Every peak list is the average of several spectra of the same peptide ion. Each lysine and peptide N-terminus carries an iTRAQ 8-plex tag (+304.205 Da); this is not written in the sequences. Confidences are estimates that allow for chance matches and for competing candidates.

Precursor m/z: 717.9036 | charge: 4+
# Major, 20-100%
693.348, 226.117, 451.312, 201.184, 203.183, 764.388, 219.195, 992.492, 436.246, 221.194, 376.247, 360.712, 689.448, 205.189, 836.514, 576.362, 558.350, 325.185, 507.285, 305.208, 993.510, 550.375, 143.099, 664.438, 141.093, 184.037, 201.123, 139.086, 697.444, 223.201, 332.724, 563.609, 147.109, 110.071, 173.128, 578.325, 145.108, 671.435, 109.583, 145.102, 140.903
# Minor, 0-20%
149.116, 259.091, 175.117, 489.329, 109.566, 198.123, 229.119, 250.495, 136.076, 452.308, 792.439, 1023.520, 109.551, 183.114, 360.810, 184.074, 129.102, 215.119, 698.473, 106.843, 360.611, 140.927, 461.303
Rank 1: AISLFPQVVSLSDAIEDDGKR
Confidence in the match: fairly high, 90%
Modifications: only the fixed ones
Molecular formula: C113[13C]14H210N32[15N]2O40
Calculated monoisotopic mass: 2867.5854 Da
Protein: Damage-control phosphatase At2g17340 (At2g17340, Q949P3)
Protein's organism: Arabidopsis thaliana
Peak assignments: 175.117: y1; 664.438: y3; 332.724: y3++; 1023.520: y6; 376.247: b1; 489.329: b2; 576.362: b3; 689.448: b4; 836.514: b5; 558.350: b3-H2O; 671.435: b4-H2O; 305.208: cleaved tag

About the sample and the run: The sample analysed here came from Arabidopsis thaliana. Dissociation method: HCD.